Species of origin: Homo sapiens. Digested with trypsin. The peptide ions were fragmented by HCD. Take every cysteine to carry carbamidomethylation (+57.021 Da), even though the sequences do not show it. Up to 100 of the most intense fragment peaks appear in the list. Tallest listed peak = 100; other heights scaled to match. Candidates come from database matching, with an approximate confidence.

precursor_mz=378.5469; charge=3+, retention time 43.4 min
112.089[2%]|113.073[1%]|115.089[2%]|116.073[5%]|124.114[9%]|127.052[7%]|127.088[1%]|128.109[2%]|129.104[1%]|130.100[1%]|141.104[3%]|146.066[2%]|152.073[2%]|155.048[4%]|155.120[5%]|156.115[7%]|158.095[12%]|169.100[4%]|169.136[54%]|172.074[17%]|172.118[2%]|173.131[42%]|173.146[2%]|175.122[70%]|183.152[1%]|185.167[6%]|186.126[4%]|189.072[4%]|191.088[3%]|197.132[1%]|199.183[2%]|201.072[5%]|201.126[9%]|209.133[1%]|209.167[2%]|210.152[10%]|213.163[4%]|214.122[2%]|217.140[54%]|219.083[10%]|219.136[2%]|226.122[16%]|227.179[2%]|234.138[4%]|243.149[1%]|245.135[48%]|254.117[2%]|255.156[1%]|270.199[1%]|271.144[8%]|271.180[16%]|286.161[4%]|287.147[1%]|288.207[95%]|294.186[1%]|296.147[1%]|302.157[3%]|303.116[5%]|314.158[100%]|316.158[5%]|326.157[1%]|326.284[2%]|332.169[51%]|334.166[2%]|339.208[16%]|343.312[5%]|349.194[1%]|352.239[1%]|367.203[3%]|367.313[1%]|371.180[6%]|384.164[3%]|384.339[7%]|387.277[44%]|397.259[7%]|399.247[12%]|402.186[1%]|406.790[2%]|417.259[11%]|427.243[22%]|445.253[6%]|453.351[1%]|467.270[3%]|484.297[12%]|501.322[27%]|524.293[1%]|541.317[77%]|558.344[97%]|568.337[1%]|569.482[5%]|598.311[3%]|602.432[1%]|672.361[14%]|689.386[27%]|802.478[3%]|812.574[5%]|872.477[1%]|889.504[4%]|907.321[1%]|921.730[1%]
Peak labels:
- 175.122: y1 +R
- 288.207: y2 +L
- 387.277: y3 +V
- 501.322: y4 +N
- 558.344: y5 +G
- 689.386: y6 +M
- 802.478: y7 +I
- 889.504: y8 +S
- 245.135: b2 +LM
- 332.169: b3 +S
- 445.253: b4 +I
- 158.095: y1-17
- 270.199: y2-18
- 271.180: y2-17
- 484.297: y4-17
- 541.317: y5-17
- 672.361: y6-17
- 872.477: y8-17
- 314.158: b3-18
- 427.243: b4-18
- 217.140: a2
- 417.259: a4
- 172.074: internal GN
- 173.131: internal SI-28
- 185.167: internal VL-28
- 186.126: internal NV-28
- 189.072: internal MG
- 191.088: internal MS-28
- 201.072: internal MS-18
- 201.126: internal SI
- 213.163: internal VL
- 214.122: internal NV
- 219.083: internal MS
- 271.144: internal GNV
- 302.157: internal IMG
- 303.116: internal MGN
- 402.186: internal MGNV
- 112.089: imm R-17
Proposed peptide: LMSIMGNVLR [very high]
Modifications: none | Molecular formula: C48H88N14O13S2 | Calculated monoisotopic mass: 1132.6097 Da | Precursor mass error: +8.1 ppm | Explained intensity: 78% | Backbone bonds with an ion: 8 of 9 | Source protein: Glucose-fructose oxidoreductase domain-containing protein 1 (GFOD1, Q9NXC2) | Protein positions: 114-123 | Protein's organism: Homo sapiens | Order taken from the database: L1-M2